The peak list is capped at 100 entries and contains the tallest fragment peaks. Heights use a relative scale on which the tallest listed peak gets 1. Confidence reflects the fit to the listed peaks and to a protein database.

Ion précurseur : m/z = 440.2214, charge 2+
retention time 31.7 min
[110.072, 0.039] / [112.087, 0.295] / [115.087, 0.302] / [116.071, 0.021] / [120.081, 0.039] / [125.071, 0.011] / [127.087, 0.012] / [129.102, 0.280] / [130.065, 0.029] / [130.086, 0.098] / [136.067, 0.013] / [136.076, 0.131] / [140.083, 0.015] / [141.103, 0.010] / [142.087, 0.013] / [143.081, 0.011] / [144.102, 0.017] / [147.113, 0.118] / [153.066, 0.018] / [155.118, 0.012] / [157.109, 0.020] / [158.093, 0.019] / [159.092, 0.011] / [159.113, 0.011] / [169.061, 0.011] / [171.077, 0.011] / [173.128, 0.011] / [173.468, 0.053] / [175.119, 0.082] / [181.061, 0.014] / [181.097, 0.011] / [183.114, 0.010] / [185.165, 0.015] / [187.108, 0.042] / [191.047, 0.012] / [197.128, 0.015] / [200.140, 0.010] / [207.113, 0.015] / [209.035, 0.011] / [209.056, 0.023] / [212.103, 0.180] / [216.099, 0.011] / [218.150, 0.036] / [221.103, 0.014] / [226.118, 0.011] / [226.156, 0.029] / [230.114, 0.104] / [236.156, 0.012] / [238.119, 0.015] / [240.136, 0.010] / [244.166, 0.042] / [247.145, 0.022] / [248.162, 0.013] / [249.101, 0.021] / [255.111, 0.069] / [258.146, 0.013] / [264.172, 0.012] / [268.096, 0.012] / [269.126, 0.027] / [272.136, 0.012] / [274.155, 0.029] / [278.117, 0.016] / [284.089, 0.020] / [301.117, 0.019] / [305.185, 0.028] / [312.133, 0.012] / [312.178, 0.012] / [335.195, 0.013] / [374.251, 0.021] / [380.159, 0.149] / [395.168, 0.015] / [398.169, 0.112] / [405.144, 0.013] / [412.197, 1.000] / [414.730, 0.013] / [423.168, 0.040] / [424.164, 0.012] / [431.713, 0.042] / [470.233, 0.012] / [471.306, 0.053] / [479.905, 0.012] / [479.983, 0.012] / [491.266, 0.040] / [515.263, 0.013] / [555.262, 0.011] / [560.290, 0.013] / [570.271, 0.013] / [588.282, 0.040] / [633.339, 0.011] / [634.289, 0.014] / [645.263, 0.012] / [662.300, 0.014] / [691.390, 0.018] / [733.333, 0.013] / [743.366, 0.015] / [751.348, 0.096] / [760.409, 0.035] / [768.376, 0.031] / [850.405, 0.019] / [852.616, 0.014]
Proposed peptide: KYN[Ammonia-loss]WSAK
Estimated confidence: favoured
Observed mass: 878.428 Da
Marked peaks: y1-H2O = 129.102; y1-NH3 = 130.086; imm Y = 136.076; y1 = 147.113; imm W = 159.092; y2-H2O = 200.140; y2 = 218.150; a2 = 264.172; b2-H2O = 274.155; y3 = 305.185; parent-NH3^2 = 431.713; y4 = 491.266; y5-H2O = 570.271; y5 = 588.282; b5 = 662.300; b6 = 733.333; y6 = 751.348

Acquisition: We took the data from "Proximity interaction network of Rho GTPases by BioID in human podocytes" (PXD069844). Organism: Homo sapiens. Recorded for this sample: material: immortalized podocytes, streptavidin pulldown; treatment: BioID bait Cdc42; genotype: wild type. The protease here was trypsin. Source instrument: Orbitrap Fusion.